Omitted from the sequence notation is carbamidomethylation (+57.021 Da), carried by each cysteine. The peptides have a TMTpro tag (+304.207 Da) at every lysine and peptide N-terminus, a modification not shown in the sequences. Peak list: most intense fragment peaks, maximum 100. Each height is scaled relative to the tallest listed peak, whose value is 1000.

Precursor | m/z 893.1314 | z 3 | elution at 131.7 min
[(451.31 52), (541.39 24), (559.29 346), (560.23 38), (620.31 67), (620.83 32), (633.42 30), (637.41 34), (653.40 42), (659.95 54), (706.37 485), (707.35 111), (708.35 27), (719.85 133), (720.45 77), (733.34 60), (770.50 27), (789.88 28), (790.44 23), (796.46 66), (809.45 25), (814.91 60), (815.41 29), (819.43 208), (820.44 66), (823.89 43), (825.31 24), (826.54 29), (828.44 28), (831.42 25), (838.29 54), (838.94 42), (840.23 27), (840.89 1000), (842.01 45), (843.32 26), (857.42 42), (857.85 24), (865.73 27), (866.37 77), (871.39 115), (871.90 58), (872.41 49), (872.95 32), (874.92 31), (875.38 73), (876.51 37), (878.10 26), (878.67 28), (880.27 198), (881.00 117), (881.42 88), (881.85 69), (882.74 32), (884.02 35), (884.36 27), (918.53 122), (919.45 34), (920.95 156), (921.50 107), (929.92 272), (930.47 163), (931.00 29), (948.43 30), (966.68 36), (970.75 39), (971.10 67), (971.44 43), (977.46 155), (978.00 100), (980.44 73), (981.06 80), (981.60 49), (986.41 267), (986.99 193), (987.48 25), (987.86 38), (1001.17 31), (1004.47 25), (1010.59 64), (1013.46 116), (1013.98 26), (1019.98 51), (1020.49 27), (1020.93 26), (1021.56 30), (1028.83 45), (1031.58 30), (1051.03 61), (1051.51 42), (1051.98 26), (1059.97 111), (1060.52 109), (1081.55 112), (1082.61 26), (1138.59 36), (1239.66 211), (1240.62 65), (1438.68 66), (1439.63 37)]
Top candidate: LQSYVDAGTPM[Oxidation]YLVIFPEGTR - confident, 99%
Molecular formula: C116[13C]7H190N26[15N]2O36S | Calculated mass: 2676.3794 Da | Precursor error: -2.6 ppm | Protein match: 1-acyl-sn-glycerol-3-phosphate acyltransferase epsilon (AGPAT5, Q9NUQ2) | Location: 156-176 | Species: Homo sapiens | Observed mass: 2676.372 Da
Ions assigned: y5 at 559.29; y5 isotope at 560.23; b3 at 633.42; y6 at 706.37; y6 isotope at 707.35; y12 2+ at 719.85; y13 2+ at 770.50; b4 at 796.46; y7 at 819.43; y7 isotope at 820.44; b13-H2O 2+ at 871.39; b13 2+ at 880.27; y8 at 918.53; y8 isotope at 919.45; b14-H2O 2+ at 920.95; b14 2+ at 929.92; b15-H2O 2+ at 977.46; b15 2+ at 986.41; b6 at 1010.59; y9 at 1031.58; b16 2+ at 1059.97; b7 at 1081.55; b7 isotope at 1082.61; b8 at 1138.59; b9 at 1239.66; b9 isotope at 1240.62; y12 at 1438.68; y12 isotope at 1439.63

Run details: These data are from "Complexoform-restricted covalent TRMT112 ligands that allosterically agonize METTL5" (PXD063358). Species sampled: Homo sapiens. Conditions of this sample: strain: Ramos; material: cells; extract: streptavidin enrichment of probe-labelled proteins (protein-directed ABPP); method: TMT multiplex, MS3, Orbitrap; multiplexed conditions: DMSO or competitors FWG-1A, FWG-1B, FWG-2A, FWG-2B (50 µM, 3 h) followed by alkyne probes FWG-3A, FWG-3B, FWG-4A, FWG-4B (10 µM, 1 h); fraction: 10. Peptides were generated by digestion with trypsin. Dissociation method: CID. Fragment masses are of low resolution, good to about 0.5 m/z.